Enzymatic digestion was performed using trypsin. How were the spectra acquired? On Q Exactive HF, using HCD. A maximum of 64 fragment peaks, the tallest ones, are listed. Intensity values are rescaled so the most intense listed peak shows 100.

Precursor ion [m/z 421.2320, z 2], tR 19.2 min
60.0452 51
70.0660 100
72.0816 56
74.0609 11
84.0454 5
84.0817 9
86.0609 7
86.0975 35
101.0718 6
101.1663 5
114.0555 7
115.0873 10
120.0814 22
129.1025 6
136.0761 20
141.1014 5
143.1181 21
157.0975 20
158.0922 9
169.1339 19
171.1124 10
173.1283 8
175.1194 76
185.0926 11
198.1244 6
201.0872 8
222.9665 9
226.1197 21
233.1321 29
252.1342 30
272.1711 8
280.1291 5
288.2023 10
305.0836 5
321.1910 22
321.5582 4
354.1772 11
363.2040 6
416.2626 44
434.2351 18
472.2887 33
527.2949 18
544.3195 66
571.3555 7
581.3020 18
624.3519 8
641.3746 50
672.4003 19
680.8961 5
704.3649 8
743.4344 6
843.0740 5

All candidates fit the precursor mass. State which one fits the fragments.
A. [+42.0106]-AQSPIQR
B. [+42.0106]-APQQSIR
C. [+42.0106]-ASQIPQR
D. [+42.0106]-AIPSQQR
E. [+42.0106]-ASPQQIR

It is E, [+42.0106]-ASPQQIR. b and y ions with a match: 3 for A, 3 for B, 5 for C, 2 for D and 8 for E.

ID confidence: almost certain
Peak labels:
60.0452,Imm-S
70.0660,Imm-P
84.0454,Imm-Q-NH3
86.0609,a1
86.0975,Imm-L/I
101.0718,Imm-Q
114.0555,b1
157.0975,int. SP-CO
158.0922,y1-NH3
175.1194,y1
185.0926,int. SP
198.1244,int. PQ-CO
201.0872,b2
226.1197,int. PQ
280.1291,b3-H2O
288.2023,y2
321.1910,y5 2+
354.1772,int. PQQ
416.2626,y3
527.2949,y4-NH3
544.3195,y4
624.3519,y5-NH3
641.3746,y5